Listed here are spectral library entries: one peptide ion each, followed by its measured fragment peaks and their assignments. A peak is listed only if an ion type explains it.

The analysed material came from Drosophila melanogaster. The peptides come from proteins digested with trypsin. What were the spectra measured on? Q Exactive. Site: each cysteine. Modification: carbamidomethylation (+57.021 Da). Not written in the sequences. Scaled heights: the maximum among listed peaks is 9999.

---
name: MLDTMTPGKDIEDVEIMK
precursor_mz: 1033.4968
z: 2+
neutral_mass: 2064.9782
m_z: [147.113, 217.081, 217.137, 233.095, 245.132, 278.153, 283.176, 360.158, 391.237, 443.195, 449.170, 461.206, 520.279, 574.235, 592.247, 619.347, 675.282, 687.353, 693.294, 724.328, 737.879, 976.504, 1024.492, 1091.527, 1276.649, 1373.698, 1447.645, 1474.743, 1675.756]
rel: [1289, 737, 1774, 764, 1160, 2749, 666, 1527, 1498, 1068, 644, 1914, 872, 717, 986, 1539, 1053, 1322, 1474, 802, 707, 889, 1252, 1117, 1036, 9999, 997, 2013, 1282]
annotation: ["y1", "int(DT)", "a2", "int(TM)", "b2", "y2", "int(PGK)", "b3", "y3", "b4-H2O", "int(DTMT)", "b4", "y4", "b5-H2O", "b5", "y5", "b6-H2O", "y12^2", "b6", "b13^2", "y13^2", "y8", "precursor-H2O^2", "y9", "y11", "y12", "b13", "y13", "b15"]
ID confidence: 99%

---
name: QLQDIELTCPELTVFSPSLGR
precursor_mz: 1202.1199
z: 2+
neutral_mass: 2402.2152
m_z: [214.155, 242.149, 244.093, 353.181, 357.175, 370.207, 467.223, 468.206, 485.234, 486.219, 529.309, 581.293, 598.319, 599.308, 616.340, 709.353, 710.337, 727.361, 763.406, 862.478, 963.531, 1076.609, 1193.111, 1302.703, 1462.733, 1563.780, 1676.866, 1787.872, 1805.903, 1918.983, 2034.022]
rel: [826, 831, 1070, 1354, 829, 977, 1272, 3349, 1452, 684, 2932, 2219, 894, 1095, 2785, 840, 1438, 1070, 2812, 1234, 1629, 876, 1129, 9999, 6445, 7138, 4228, 938, 5361, 860, 1399]
annotation: ["a2", "b2", "int(QD)", "b3-NH3", "int(LQD)", "b3", "b4-H2O", "b4-NH3", "b4", "int(QDIE)", "y5", "b5-NH3", "b5", "y6-NH3", "y6", "b6-H2O", "b6-NH3", "b6", "y7", "y8", "y9", "y10", "precursor-H2O^2", "y12", "y13", "y14", "y15", "b15", "y16", "y17", "y18"]
ID confidence: 99%

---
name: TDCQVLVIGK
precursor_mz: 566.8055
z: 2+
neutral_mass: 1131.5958
m_z: [84.045, 84.081, 86.097, 101.071, 129.102, 130.086, 133.043, 147.113, 189.087, 204.135, 217.082, 317.219, 416.288, 529.373, 628.440, 912.444, 916.521]
rel: [2256, 5719, 9999, 1840, 7480, 2627, 2599, 3959, 1938, 5074, 2004, 3826, 1779, 1842, 2082, 3106, 1791]
annotation: ["imm. Q-NH3", "imm. K-NH3", "imm. L/I", "imm. Q", "y1-H2O", "y1-NH3", "imm. C(cam)", "y1", "a2", "y2", "b2", "y3", "y4", "y5", "y6", "b8-NH3", "y8"]
ID confidence: 99%